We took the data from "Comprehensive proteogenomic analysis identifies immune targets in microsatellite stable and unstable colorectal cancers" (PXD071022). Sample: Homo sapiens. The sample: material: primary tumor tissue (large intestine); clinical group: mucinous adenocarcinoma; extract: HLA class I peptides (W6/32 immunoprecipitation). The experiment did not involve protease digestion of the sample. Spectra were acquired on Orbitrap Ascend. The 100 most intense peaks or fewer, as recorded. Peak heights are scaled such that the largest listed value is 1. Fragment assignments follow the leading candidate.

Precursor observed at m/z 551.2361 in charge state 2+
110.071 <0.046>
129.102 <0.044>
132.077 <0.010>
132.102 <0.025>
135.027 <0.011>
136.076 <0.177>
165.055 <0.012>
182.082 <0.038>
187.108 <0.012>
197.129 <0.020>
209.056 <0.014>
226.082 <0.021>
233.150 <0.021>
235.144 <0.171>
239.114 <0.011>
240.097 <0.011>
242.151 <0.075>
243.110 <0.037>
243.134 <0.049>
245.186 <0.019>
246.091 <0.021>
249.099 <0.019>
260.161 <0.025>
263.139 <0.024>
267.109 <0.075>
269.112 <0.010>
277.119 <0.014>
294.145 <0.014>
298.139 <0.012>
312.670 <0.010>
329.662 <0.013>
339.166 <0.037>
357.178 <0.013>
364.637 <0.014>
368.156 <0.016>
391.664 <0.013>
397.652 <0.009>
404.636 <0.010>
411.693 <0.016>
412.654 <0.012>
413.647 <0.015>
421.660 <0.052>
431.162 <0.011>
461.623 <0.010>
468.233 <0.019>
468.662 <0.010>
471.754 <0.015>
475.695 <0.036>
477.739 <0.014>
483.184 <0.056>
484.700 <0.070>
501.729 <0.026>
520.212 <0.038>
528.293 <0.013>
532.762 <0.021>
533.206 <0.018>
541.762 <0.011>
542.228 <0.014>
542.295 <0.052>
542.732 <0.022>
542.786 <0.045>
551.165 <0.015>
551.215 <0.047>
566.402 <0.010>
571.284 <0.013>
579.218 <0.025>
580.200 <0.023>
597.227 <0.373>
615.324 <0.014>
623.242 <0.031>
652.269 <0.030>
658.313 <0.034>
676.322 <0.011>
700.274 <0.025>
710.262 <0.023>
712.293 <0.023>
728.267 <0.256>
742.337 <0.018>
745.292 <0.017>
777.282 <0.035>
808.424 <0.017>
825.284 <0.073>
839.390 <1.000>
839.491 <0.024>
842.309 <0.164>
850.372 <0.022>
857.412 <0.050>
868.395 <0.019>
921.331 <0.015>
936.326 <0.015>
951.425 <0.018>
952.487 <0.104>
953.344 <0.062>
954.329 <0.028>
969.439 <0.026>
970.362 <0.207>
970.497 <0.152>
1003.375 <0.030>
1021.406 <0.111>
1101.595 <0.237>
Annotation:
132.10,y1
260.16,y2
267.11,b2
368.16,b3
483.18,b4
597.23,b5
728.27,b6
364.64,b6++
842.31,b7
421.66,b7++
970.36,b8
242.15,y2-H2O
243.13,y2-NH3
357.18,y3-NH3
249.10,b2-H2O
579.22,b5-H2O
580.20,b5-NH3
710.26,b6-H2O
825.28,b7-NH3
412.65,b7-H2O++
953.34,b8-NH3
239.11,a2
700.27,a6
542.23,prec-H2O++
110.07,immonium H
Ranking:
1. HETDNMNQI (prob. 99%)
Elemental formula: C43H68N14O18S; Theoretical neutral mass: 1100.4557 Da; Mass error: +1.8 ppm; Explained intensity: 34%; Taxon: Homo sapiens; Observed mass: 1100.458 Da; Order not shown by the fragments: H1-E2